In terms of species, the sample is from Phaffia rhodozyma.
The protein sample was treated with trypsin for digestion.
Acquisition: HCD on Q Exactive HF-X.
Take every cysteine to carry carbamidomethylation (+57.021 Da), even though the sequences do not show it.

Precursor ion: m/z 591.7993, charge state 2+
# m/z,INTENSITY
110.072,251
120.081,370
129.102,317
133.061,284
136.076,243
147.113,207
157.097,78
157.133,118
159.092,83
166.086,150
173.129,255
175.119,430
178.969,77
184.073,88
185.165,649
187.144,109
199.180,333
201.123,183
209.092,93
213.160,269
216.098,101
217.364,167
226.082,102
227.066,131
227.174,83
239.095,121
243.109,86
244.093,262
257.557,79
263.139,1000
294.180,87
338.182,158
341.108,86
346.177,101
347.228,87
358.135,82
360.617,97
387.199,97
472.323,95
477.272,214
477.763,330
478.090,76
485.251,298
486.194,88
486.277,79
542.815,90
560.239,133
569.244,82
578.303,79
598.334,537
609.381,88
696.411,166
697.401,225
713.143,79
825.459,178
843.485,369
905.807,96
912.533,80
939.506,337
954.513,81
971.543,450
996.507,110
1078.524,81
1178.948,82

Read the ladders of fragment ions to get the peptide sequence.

A neutral mass of 1181.584 Da follows from the precursor at m/z 591.7993 with charge 2+.

Stepping through the y ions from the C-terminus, beginning from water plus a proton (19.018):
y1 175.119: +156.101 = R
y2 338.182: +163.063 = Y
y3 485.251: +147.069 = F
y4 598.334: +113.083 = L/I
y5 697.401: +99.067 = V
y6 825.459: +128.058 = Q
y7 939.506: +114.047 = N
Intact peptide (MH+) less the final y ion: 243.09 = a gap (could be D + Q, or E + N, or G + W, in either order)

With a proton (1.007) as the starting point, the b ladder from the N-terminus reads:
b2 244.093: +243.086 = a gap (could be D + Q, or E + N, or G + W, in either order)
b3 358.135: +114.042 = N
b4 486.194: +128.059 = Q

From these steps alone: {243.086}NQVLFYR. I and L are not distinguished.

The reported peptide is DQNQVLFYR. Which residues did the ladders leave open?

Gap 243.086 -> DQ (243.086)
The peptide's calculated mass is 1181.583 Da.

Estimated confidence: 99%
Fragment matches:
175.119 → y1 +R
338.182 → y2 +Y
485.251 → y3 +F
598.334 → y4 +L
697.401 → y5 +V
825.459 → y6 +Q
939.506 → y7 +N
244.093 → b2 +DQ
358.135 → b3 +N
486.194 → b4 +Q
226.082 → b2-H2O
227.066 → b2-NH3
341.108 → b3-NH3
216.098 → a2
120.081 → immonium F
136.076 → immonium Y
Likely co-fragmented peptide: VIQFSHAILR, charge 2, m/z 592.35; its peaks: b2 213.160, y4 472.323, y5 609.381, y6 696.411, y7 843.485, y8 971.543